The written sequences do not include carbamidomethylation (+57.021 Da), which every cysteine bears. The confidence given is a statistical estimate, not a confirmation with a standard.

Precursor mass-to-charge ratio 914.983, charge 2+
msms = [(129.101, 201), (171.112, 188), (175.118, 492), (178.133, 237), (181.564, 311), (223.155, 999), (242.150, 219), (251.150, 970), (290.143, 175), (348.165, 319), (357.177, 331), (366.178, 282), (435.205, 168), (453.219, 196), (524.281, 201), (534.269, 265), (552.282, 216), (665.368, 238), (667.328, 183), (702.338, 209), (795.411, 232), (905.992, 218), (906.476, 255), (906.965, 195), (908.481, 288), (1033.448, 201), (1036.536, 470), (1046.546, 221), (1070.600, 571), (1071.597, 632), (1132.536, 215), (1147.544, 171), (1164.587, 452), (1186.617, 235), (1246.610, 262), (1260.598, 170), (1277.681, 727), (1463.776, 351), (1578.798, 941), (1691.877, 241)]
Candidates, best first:
1) HLDSVLQQLQTEVYR (prob. 0.99)
Molecular formula: C80H129N23O26
Monoisotopic mass: 1827.9479 Da
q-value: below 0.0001
Organism: Homo sapiens
Order not shown by the fragments: S4-V5, T11-Y14
Identified fragments:
y_1	175.118
y_5	667.328
y_6	795.411
y_7	908.481
y_8	1036.536
y_9	1164.587
y_10	1277.681
y_12	1463.776
y_13	1578.798
y_14	1691.877
b_2	251.150
b_3	366.178
b_5	552.282
b_6	665.368
b_3-H2O	348.165
b_4-H2O	435.205
b_5-H2O	534.269
a_2	223.155
a_5	524.281
p-H2O++	905.992
p-NH3++	906.476
internal LQ	242.150

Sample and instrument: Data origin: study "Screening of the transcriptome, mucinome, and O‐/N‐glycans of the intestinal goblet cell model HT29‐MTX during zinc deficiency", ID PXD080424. Organism(s): Homo sapiens. Digest: trypsin. Measured on Orbitrap Eclipse (HCD).